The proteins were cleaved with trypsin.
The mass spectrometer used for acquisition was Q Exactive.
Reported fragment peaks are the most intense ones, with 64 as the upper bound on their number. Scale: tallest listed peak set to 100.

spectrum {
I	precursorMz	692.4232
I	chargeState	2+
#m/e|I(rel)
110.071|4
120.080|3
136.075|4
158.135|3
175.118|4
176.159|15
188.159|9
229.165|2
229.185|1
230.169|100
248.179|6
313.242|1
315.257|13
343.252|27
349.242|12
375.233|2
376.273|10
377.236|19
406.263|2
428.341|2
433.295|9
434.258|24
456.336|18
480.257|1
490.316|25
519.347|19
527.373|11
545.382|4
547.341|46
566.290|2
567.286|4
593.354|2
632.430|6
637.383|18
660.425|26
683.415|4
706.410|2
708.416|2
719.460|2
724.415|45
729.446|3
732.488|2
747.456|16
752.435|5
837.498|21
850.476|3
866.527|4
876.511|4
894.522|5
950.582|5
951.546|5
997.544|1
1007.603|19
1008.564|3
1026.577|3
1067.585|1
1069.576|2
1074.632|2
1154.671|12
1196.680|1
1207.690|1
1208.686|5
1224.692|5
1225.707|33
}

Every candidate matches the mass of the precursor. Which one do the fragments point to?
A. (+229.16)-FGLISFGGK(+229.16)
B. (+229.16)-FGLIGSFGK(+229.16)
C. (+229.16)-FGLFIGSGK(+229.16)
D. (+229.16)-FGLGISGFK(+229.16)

Candidate A.

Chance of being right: 99%
Identified fragments: Imm-F at 120.080; tag ion at 230.169; a1 at 349.242; y1 at 376.273; b1 at 377.236; a2 at 406.263; y2 at 433.295; b2 at 434.258; y3 at 490.316; a3 at 519.347; b3 at 547.341; a4 at 632.430; y4 at 637.383; b4 at 660.425; precursor-H2O(2+) at 683.415; y5-H2O at 706.410; a5 at 719.460; y5 at 724.415; b5-H2O at 729.446; b5 at 747.456; y6 at 837.498; a6 at 866.527; b6-H2O at 876.511; b6 at 894.522; y7 at 950.582; b7 at 951.546; y8 at 1007.603; b8 at 1008.564